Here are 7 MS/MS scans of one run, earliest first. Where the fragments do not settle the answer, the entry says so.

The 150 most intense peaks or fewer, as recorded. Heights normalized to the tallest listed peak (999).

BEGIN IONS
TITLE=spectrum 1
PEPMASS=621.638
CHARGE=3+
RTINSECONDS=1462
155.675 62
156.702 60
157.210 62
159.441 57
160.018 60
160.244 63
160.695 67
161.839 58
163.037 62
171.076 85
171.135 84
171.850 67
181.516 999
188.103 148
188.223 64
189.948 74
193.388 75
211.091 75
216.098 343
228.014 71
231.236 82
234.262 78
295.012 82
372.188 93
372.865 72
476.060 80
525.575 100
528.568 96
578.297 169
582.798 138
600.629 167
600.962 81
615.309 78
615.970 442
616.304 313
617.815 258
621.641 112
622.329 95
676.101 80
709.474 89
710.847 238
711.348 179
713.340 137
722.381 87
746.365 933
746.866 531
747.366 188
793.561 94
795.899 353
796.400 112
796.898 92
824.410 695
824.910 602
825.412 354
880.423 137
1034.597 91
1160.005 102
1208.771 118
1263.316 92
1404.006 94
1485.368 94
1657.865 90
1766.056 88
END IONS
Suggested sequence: NTGVAADTMTREEALQR (prob. 90%)
Modifications: none | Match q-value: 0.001 | Stretches of unproven order: N1-T2, A6-D7, T8-R17
Fragment annotation:
ion	m/z
a(2)	188.103
b(2)	216.098
b(4)	372.188
precursor-NH3+++	615.970
precursor-NH3+++ 13C	616.304
y(10)++	617.815
precursor+++	621.641
y(12)++	710.847
y(12)++ 13C	711.348
y(13)++	746.365
y(13)++ 13C	746.866
y(13)++ 13C2	747.366
y(14)++	795.899
y(14)++ 13C	796.400
y(14)++ 13C2	796.898
y(15)++	824.410
y(15)++ 13C	824.910
y(15)++ 13C2	825.412

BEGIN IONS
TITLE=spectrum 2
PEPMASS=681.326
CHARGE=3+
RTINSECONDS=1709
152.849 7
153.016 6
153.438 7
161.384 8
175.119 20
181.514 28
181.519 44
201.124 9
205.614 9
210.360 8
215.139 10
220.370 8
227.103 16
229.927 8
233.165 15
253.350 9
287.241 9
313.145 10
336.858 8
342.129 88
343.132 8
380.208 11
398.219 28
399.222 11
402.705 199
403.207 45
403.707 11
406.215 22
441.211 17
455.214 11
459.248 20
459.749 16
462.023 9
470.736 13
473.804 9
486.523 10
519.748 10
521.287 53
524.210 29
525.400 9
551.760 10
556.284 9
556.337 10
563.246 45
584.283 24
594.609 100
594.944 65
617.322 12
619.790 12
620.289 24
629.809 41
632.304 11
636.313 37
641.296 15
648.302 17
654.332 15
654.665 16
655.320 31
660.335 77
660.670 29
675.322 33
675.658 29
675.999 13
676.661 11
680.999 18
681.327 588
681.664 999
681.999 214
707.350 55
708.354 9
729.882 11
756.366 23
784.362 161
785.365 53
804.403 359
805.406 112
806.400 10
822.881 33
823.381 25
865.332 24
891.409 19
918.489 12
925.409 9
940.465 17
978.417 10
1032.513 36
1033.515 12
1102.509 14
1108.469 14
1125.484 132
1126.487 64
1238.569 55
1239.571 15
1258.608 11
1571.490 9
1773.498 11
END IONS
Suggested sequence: FLHGEAEPEDLPADSMKR (prob. 99%)
Modifications: none | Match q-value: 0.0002 | Stretches of unproven order: G4-E5, S15-K17
Fragment annotation:
ion	m/z
y(1)	175.119
internal EP	227.103
a(2)	233.165
internal PED	342.129
internal PED 13C	343.132
b(3)-H2O	380.208
b(3)	398.219
b(3) 13C	399.222
y(7)++	402.705
y(7)++ 13C	403.207
y(7)++ 13C2	403.707
b(8)++	441.211
internal PEDL	455.214
y(8)++	459.248
y(8)++ 13C	459.749
y(4)	521.287
a(5)	556.284
b(10)++	563.246
b(5)	584.283
y(16)+++	594.609
y(16)+++ 13C	594.944
b(11)++	619.790
y(11)++	629.809
y(17)+++	632.304
y(5)	636.313
b(6)	655.320
precursor-H2O+++	675.322
precursor-H2O+++ 13C	675.658
precursor-H2O+++ 13C2	675.999
precursor+++	681.327
precursor+++ 13C	681.664
precursor+++ 13C2	681.999
y(6)	707.350
y(6) 13C	708.354
a(7)	756.366
b(7)	784.362
b(7) 13C	785.365
y(7)	804.403
y(7) 13C	805.406
y(15)++	822.881
y(15)++ 13C	823.381
y(16)++	891.409
y(9)	1032.513
y(9) 13C	1033.515
b(10)	1125.484
b(10) 13C	1126.487
b(11)	1238.569
b(11) 13C	1239.571
y(11)	1258.608

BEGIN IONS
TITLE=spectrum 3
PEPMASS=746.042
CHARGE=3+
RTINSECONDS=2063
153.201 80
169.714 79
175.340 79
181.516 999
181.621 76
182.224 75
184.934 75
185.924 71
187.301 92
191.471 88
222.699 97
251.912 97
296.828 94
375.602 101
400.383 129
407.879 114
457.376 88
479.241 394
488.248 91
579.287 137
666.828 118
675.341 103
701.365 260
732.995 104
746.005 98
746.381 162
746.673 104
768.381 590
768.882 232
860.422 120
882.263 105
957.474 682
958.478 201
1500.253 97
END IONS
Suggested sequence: VATLMNAPPQQQPGGATADGGVR (prob. 60%)
Fragment annotation:
ion	m/z
y(11)++	479.241
internal PPQQQ	579.287
y(7)	675.341
b(7)	701.365
y(16)++	768.381
y(16)++ 13C	768.882
y(10)	860.422
y(11)	957.474
y(11) 13C	958.478

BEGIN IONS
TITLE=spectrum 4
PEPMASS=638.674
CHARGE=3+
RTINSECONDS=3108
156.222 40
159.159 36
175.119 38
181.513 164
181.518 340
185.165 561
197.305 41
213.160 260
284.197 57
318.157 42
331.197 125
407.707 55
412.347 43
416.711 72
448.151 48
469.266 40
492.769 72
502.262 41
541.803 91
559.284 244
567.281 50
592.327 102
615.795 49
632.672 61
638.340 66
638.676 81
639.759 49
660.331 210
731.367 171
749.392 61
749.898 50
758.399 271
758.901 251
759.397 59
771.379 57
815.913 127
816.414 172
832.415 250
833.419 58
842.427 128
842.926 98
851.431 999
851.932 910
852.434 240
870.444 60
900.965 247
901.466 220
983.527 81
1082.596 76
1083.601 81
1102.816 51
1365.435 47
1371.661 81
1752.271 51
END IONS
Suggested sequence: IVADIREWVTATGGNPSK (prob. 99%)
Modifications: none | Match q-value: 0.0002 | Stretches of unproven order: I5-W8, G14-N15, P16-K18
Fragment annotation:
ion	m/z
a(2)	185.165
b(2)	213.160
b(3)	284.197
y(3)	331.197
y(9)-H2O++	407.707
y(9)++	416.711
y(5)	502.262
b(9)++	541.803
y(6)	559.284
b(10)++	592.327
precursor-H2O+++	632.672
precursor+++	638.676
y(7)	660.331
y(8)	731.367
y(14)-H2O++	749.392
y(14)-H2O++ 13C	749.898
y(14)++	758.399
y(14)++ 13C	758.901
y(14)++ 13C2	759.397
y(15)++	815.913
y(15)++ 13C	816.414
y(9)	832.415
y(9) 13C	833.419
y(16)-H2O++	842.427
y(16)-H2O++ 13C	842.926
y(16)++	851.431
y(16)++ 13C	851.932
y(16)++ 13C2	852.434
y(17)++	900.965
y(17)++ 13C	901.466
b(8)	983.527
b(9)	1082.596
b(9) 13C	1083.601

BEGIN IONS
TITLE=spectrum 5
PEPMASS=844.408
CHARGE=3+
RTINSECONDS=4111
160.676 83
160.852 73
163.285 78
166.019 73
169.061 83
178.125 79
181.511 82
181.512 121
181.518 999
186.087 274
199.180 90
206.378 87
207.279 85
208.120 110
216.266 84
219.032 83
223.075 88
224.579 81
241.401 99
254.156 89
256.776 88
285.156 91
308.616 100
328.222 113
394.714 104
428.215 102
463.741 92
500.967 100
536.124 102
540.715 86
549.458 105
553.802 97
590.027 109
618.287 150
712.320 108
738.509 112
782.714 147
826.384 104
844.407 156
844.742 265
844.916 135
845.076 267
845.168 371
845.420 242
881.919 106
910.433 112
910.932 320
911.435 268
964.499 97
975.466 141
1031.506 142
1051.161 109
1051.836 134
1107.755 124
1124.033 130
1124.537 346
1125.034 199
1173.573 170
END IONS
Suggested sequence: GQVGELQGLLNGMHAQFSAESAMR (prob. 60%)
Fragment annotation:
ion	m/z
b(2)-NH3	169.061
b(2)	186.087
b(3)	285.156
y(22)+++	782.714
precursor+++	844.407
precursor+++ 13C	844.742
precursor+++ 13C2	845.076
y(16)++	881.919
y(17)++	910.433
y(21)++	1124.033
y(22)++	1173.573

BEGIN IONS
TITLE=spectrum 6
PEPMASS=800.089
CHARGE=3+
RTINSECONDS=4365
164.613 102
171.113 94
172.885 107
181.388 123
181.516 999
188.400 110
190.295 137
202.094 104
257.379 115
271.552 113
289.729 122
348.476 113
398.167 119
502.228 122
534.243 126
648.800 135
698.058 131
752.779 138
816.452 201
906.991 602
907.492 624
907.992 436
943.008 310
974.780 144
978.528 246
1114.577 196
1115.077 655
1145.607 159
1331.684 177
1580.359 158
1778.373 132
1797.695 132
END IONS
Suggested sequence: AVSDAAAPLLGTWITDAQWQKR (prob. 60%)
Fragment annotation:
ion	m/z
b(2)	171.113
y(6)	816.452
y(15)++	906.991
y(15)++ 13C	907.492
y(15)++ 13C2	907.992
y(20)++	1114.577
y(9)	1145.607
y(10)	1331.684

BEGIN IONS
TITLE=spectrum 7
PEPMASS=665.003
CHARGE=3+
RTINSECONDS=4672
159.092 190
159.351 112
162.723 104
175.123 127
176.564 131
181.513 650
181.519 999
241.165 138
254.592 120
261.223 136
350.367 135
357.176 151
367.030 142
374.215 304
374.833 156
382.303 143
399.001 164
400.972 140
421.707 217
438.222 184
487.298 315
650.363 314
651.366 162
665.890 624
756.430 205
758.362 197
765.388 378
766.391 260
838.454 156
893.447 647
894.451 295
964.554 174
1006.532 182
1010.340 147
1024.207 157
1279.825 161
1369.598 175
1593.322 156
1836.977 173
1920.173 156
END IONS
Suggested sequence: WAAC[+57.0215]VGLTQLQDYLAQR (prob. 90%)
Modifications: carbamidomethylation on C4 | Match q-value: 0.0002 | Stretches of unproven order: W1-L7, T8-Q9, A15-R17
Fragment annotation:
ion	m/z
immonium W	159.092
internal LQD	357.176
y(3)	374.215
y(7)-H2O++	438.222
y(4)	487.298
y(5)	650.363
y(5) 13C	651.366
b(7)	758.362
y(6)	765.388
y(6) 13C	766.391
y(7)	893.447
y(7) 13C	894.451
y(8)	1006.532

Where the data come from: The biological material was derived from Chlamydomonas reinhardtii. The study determines the structure of retrograde intraflagellar transport trains in Chlamydomonas cilia using cryo-electron tomography and in situ cross-linking mass spectrometry. Cilia from a temperature-sensitive dynein-2 mutant, shifted to the restrictive temperature to enrich retrograde trains, were cross-linked with DSSO during deciliation. Size-exclusion fractions of the digest were analysed by LC-MS in two independent preparations. Sample details: strain: CC-4422 (dhc1b-3, mt+); genotype: dhc1b-3 temperature-sensitive dynein-2 heavy chain mutant; material: cilia; treatment: 34 °C for 10 hours, in situ DSSO cross-linking; medium: Tris-acetate-phosphate (TAP); extract: DSSO cross-linked peptides, size exclusion chromatography fraction; fraction: SEC C4. The peptides result from digestion with trypsin. The mass spectrometer used for acquisition was Orbitrap Eclipse.